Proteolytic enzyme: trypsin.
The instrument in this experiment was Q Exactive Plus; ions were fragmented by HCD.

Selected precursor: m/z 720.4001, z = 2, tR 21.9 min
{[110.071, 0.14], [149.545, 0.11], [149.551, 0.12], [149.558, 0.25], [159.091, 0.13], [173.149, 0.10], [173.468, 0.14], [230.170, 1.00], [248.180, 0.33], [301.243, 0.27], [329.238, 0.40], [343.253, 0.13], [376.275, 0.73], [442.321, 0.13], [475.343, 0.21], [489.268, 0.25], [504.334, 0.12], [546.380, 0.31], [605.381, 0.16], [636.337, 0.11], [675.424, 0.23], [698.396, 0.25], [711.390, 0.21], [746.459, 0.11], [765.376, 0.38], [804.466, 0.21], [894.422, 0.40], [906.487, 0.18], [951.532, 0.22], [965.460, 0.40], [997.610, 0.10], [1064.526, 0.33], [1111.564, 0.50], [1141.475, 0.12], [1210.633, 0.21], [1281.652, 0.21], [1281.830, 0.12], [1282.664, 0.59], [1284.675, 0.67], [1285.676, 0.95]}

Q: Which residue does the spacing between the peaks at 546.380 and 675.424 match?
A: The two peaks differ by 129.044; this matches glutamate (E), residue mass 129.043.

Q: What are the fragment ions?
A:
376.275: y1
475.343: y2
546.380: y3
675.424: y4
804.466: y5
951.532: y6
1111.564: y7
329.238: b1
489.268: b2
636.337: b3
765.376: b4
894.422: b5
965.460: b6
1064.526: b7
301.243: a1
711.390: precursor-H2O²⁺
230.170: tag ion

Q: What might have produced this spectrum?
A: (tmt)-VC(cam)FEEAVK(tmt) (confidence 0.99)